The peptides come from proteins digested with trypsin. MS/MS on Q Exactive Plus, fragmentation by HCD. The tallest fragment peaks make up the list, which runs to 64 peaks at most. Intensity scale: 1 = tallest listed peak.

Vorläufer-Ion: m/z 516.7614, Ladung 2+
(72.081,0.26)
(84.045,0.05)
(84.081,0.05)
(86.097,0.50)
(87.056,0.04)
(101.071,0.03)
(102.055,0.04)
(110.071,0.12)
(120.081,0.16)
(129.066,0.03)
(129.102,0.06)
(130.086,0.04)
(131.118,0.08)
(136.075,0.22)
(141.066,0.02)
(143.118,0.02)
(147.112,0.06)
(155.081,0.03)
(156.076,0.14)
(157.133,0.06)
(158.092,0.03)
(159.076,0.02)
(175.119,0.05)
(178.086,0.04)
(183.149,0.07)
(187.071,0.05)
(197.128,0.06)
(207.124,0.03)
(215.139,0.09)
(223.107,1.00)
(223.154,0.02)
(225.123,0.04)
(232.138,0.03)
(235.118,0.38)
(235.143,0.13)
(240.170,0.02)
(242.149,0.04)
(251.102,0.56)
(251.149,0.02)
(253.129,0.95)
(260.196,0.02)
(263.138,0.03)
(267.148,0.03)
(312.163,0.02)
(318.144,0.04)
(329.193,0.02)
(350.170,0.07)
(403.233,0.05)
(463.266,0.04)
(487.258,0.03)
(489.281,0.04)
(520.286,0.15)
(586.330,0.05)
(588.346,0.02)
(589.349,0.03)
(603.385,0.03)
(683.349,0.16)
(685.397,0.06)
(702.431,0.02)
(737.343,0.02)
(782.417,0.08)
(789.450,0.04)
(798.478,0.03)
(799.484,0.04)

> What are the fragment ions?
mz,ion
156.076,y1 +H
253.129,y2 +P
463.266,y4 +PI
232.138,y4++
520.286,y5 +G
683.349,y6 +Y
782.417,y7 +V
251.102,b2 +SY
350.170,b3 +V
235.118,y2-H2O
223.107,a2
155.081,internal GP
235.143,internal YV-CO
263.138,internal YV
318.144,internal YGP
72.081,V immonium
86.097,L/I immonium
110.071,H immonium
136.075,Y immonium

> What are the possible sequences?
SYVYGPIPH, high, 99%

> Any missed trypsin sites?
The peptide contains none.

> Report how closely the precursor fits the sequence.
The m/z should be 516.7611 in theory, so the error is +0.6 ppm.

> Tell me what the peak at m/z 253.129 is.
You are looking at y2 at m/z 253.129, which corresponds to the last 2 residues (PH), charge 1+.

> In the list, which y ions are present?
y1, y2, y4, y5, y6 and y7.